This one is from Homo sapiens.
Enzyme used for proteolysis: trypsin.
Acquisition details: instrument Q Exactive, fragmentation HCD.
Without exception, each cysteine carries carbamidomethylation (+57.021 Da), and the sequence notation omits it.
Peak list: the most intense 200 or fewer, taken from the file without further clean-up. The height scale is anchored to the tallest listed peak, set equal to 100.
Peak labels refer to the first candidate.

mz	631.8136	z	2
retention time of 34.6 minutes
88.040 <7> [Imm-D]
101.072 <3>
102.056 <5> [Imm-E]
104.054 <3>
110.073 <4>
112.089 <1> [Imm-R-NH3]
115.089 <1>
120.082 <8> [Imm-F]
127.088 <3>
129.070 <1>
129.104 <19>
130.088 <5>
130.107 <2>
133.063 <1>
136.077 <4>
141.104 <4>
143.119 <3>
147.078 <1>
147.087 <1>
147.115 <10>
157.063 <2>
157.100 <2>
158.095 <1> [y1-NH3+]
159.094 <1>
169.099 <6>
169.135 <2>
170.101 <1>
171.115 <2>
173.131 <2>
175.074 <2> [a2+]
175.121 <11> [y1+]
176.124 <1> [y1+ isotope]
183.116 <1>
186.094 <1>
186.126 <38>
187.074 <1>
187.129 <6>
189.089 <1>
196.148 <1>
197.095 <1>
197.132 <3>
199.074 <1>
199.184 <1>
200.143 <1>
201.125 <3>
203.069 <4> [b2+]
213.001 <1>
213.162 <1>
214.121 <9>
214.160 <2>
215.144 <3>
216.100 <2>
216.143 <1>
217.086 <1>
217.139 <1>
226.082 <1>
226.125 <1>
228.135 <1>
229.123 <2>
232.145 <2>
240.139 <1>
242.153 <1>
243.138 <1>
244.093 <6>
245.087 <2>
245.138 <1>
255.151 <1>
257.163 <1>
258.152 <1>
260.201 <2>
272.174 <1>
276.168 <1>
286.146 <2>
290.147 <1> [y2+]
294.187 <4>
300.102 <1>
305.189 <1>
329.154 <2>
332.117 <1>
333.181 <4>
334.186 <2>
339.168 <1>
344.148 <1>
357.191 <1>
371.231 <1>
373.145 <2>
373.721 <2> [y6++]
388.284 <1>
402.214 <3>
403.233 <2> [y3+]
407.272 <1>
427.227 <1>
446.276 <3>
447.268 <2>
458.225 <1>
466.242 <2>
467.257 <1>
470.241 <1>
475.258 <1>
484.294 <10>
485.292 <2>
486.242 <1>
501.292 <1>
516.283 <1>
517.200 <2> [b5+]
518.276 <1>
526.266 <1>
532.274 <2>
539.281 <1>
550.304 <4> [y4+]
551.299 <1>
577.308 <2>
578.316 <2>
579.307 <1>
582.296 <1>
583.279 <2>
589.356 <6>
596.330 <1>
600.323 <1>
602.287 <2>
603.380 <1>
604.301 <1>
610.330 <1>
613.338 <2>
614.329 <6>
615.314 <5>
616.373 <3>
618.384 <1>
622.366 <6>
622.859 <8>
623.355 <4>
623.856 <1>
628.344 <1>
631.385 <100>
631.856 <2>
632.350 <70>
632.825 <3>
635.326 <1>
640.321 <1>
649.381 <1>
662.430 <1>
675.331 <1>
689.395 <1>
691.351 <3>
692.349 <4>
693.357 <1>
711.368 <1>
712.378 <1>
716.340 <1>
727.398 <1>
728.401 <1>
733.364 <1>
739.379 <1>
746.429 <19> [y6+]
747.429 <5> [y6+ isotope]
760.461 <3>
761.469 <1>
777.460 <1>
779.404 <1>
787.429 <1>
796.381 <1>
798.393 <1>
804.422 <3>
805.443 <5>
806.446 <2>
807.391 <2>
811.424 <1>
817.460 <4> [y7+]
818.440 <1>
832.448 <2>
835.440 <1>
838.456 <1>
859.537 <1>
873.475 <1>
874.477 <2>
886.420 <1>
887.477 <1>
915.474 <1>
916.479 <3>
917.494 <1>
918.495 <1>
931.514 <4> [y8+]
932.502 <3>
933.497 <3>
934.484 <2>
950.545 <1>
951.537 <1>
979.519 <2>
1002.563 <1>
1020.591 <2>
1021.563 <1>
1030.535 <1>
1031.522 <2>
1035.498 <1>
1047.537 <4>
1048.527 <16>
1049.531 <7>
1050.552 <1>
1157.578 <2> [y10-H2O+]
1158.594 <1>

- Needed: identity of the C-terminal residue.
  R, that is, arginine.

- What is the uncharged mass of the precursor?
  1261.613 Da [(m/z − 1.00728) × 2].

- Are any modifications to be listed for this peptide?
  No, nothing to report.

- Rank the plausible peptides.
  {"SDENAPVFLDR": "99%"}

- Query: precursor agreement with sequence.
  The m/z should be 631.8042 in theory, so the error is +14.9 ppm.